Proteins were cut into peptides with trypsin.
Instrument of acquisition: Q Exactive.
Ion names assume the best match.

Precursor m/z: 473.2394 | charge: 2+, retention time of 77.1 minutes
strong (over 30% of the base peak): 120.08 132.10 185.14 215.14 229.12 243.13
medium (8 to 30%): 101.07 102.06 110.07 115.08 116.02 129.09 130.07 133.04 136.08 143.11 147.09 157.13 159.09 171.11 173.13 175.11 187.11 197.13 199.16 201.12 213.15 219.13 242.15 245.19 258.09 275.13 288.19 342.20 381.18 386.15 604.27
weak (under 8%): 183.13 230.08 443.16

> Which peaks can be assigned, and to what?
101.07 Imm-Q; 132.10 y1+; 201.12 y2-H2O+; 215.14 a2+; 219.13 y2+; 243.13 b2+; 342.20 b3+; 386.15 internal PC[Carbamidomethyl]Q; 604.27 y5+

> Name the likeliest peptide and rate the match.
LEVPC[Carbamidomethyl]QSL
Conf.: 95%
Next best: none close